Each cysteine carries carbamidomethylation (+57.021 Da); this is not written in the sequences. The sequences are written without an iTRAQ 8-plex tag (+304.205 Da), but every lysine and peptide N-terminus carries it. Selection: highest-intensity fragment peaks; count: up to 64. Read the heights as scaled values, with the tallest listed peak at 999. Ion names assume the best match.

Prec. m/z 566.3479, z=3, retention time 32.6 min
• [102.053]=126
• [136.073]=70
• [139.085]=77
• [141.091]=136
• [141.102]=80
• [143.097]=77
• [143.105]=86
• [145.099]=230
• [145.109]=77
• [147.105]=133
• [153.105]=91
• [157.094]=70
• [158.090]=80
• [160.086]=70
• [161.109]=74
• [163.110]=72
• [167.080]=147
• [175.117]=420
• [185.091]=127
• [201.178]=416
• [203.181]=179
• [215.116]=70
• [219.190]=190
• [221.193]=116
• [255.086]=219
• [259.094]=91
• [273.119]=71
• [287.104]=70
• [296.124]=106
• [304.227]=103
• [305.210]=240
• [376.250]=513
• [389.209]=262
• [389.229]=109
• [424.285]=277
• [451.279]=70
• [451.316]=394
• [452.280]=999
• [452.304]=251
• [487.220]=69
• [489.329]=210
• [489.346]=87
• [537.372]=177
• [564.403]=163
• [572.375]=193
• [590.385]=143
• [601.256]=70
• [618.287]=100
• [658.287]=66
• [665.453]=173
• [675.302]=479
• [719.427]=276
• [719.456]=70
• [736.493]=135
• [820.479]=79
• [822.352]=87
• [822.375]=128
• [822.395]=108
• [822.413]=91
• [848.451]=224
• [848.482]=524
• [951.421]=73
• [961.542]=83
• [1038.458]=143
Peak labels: 376.250 [b1], 451.316 [y1], 489.329 [b2], 564.403 [y2], 572.375 [b3-H2O], 590.385 [b3], 665.453 [y3], 719.427 [b4], 719.456 [y4-NH3], 736.493 [y4], 848.451 [b5], 961.542 [b6]
Proposed peptide: ALTEEIATLK
Probability: 0.99
Monoisotopic mass: 1696.0232 Da
Error: -0.8 ppm
Intensity explained: 24%
Cleavages seen: 9 of 9
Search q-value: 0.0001
Order not shown by the fragments: none
Another precursor seems to contribute: FLPSEFGNDVDR, charge 3, m/z 567.29; its peaks: 175.117 [y1], 618.287 [y5], 675.302 [y6], 822.375 [y7], 951.421 [y8]

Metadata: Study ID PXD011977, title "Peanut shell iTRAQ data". The sample comes from Arachis hypogaea. Conditions of this sample: run type: fraction series; material: shell; extract: high-pH reversed-phase peptide fraction; itraq channels: mixed treatment conditions. Cleavage enzyme: trypsin. Acquired on TripleTOF 5600.